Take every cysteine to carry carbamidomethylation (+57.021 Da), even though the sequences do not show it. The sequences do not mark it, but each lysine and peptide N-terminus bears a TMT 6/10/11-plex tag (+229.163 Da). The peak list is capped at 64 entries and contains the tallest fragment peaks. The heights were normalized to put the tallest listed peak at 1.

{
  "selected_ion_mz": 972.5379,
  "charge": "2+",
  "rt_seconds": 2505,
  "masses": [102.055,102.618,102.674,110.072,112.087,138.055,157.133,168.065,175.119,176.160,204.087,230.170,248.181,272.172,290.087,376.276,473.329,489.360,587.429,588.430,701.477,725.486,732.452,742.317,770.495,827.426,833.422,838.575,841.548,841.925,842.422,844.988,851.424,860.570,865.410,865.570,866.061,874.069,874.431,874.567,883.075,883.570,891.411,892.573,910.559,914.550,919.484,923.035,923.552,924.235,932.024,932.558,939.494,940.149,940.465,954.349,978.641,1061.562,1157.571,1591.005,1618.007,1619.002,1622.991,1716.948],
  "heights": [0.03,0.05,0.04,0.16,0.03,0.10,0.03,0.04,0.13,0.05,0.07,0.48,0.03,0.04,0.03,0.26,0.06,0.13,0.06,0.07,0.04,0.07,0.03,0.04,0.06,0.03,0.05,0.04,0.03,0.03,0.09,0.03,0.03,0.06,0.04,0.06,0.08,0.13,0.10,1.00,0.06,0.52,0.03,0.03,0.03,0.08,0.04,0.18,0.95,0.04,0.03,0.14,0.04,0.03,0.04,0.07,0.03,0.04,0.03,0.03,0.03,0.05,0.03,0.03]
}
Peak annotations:
| m/z | ion |
|---|---|
| 923.552 | precursor-98(2+) |
| 230.170 | tag ion |
| 376.276 | y1 |
| 110.072 | Imm-H |
| 489.360 | y2 |
| 588.430 | y3 |
| 725.486 | y4 |
| 770.495 | b3-98 |
| 587.429 | b1 |
| 838.575 | y5 |
| 701.477 | b2 |
| 939.494 | b4 |
| 978.641 | y7-98 |
Matches:
1. KNS[Phospho]AS[Phospho]LHVLK	almost certain
Precursor mass error: -0.1 ppm
Bonds covered: 8 of 9
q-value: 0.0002
Source protein: Solute carrier organic anion transporter family member 1B2 (Slco1b2, Q9JJL3)
Protein positions: 286-295
Order not shown by the fragments: S3-A4

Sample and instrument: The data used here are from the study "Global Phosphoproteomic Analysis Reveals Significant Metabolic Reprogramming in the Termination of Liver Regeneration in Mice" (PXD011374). Derived from Mus musculus. Sample details: material: liver; extract: phosphopeptides (IMAC enrichment). The peptides result from digestion with trypsin. For these measurements the instrument was Q Exactive Plus and fragmentation was done by HCD.